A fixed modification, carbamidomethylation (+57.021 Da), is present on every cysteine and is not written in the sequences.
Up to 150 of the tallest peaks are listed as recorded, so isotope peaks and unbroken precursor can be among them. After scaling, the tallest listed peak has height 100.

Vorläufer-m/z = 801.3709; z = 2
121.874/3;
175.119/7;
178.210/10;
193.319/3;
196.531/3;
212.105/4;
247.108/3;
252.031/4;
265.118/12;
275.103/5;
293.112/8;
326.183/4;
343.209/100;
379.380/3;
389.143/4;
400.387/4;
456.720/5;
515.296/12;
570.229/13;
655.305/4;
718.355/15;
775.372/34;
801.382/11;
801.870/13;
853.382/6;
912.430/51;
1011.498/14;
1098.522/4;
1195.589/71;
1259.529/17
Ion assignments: y1 at 175.119, a2 at 265.118, b2-H2O at 275.103, b2 at 293.112, y3-NH3 at 326.183, y3 at 343.209, b3-H2O at 389.143, y8++ at 456.720, y6 at 718.355, y7 at 775.372, y8 at 912.430, y9 at 1011.498, y10 at 1098.522, y11 at 1195.589, b11 at 1259.529
Leading candidate: EYNPSVHGPYDPAR
Probability correct: 99%
Could also be: none close
Mods: none
Chemical formula: C71H100N20O23
Error: +0.1 ppm
Matched intensity: 79%
Species: Trichoplusia ni
Neutral mass: 1600.727 Da
Residues the ladder does not order: E1-Y2, P9-D11, P12-A13

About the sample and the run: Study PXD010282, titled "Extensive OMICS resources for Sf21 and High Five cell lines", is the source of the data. Organisms in this study: Spodoptera frugiperda and Trichoplusia ni. The sample: strain: High Five; material: cells; extract: tryptic peptides, high pH reversed-phase prefractionated; method: MaxQuant Andromeda peak list, HCD FTMS. Protein digestion was performed with trypsin. These are deconvoluted peaks, so an ion of higher charge, the precursor included, can appear at its 1+ m/z.